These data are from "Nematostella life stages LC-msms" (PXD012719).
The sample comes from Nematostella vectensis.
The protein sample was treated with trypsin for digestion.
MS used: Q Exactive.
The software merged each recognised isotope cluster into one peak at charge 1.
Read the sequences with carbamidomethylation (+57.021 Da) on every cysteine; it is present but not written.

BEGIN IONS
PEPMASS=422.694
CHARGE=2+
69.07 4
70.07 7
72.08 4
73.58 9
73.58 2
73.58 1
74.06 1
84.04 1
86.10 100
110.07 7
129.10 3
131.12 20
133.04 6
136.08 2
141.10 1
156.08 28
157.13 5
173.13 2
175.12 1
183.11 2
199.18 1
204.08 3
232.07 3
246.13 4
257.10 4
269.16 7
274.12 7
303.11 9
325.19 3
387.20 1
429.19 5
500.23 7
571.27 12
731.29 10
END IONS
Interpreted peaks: 156.08 is y1; 269.16 is y2; 429.19 is y3; 500.23 is y4; 571.27 is y5; 731.29 is y6; 274.12 is b2; 246.13 is a2; 204.08 is internal-CA-CO; 232.07 is internal-CA; 303.11 is internal-CAA; 86.10 is imm. L/I; 110.07 is imm. H; 133.04 is imm. C(cam)
Candidates, best first:
- ICAACLH 99%
Mods: only the fixed ones; Theoretical neutral mass: 843.3731 Da; Explained intensity: 74%; Bonds covered: 6 of 6; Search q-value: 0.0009; Termini: one end was not made by the enzyme; Order taken from the database: none